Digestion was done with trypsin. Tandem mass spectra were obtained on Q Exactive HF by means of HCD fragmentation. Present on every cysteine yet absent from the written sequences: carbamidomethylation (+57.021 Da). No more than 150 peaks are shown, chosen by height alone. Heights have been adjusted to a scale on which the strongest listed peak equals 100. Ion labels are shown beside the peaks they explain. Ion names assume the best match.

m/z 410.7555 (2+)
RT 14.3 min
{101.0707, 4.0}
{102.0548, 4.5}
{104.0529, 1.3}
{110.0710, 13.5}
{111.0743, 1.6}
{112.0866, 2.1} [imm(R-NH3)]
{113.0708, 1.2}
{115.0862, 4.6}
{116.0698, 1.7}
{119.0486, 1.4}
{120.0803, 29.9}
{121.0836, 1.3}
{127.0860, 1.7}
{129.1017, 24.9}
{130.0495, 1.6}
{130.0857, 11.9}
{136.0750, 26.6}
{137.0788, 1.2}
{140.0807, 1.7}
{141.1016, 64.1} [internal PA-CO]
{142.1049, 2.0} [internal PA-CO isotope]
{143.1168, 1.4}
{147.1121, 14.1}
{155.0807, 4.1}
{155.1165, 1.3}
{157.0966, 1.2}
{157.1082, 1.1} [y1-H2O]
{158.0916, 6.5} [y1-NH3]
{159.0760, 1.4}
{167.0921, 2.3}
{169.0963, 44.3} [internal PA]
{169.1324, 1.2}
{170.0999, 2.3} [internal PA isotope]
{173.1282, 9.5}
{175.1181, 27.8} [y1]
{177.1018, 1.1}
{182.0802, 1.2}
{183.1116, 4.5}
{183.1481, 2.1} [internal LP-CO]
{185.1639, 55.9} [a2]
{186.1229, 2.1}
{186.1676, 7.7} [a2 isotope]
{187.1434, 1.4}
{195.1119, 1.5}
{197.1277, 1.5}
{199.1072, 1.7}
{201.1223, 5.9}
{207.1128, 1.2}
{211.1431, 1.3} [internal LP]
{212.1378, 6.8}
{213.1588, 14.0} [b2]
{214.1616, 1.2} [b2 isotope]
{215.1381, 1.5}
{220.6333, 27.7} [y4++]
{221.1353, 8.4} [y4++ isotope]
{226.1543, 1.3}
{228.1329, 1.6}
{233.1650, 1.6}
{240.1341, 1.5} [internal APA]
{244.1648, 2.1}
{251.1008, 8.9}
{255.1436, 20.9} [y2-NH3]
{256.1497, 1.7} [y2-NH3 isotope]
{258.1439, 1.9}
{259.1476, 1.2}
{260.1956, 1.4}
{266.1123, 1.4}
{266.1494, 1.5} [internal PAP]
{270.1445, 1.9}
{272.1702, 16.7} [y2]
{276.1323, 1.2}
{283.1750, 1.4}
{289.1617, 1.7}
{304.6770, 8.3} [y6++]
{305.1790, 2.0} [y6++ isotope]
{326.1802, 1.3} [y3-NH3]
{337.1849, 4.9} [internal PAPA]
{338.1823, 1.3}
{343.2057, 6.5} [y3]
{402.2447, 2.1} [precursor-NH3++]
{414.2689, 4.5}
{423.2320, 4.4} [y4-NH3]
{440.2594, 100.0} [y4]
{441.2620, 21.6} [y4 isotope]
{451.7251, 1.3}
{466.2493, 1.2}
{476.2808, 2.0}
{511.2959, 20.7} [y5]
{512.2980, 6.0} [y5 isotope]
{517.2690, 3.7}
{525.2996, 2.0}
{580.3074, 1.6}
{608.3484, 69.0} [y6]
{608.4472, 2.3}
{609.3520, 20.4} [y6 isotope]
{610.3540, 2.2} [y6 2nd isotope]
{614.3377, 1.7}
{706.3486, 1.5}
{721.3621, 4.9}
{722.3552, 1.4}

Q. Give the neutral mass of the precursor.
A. 819.496 Da, from (m/z − 1.00728) × 2.

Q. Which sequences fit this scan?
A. VLPAPAPR (0.99)

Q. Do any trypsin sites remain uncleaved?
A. Missed cleavages: none.

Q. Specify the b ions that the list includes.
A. b2.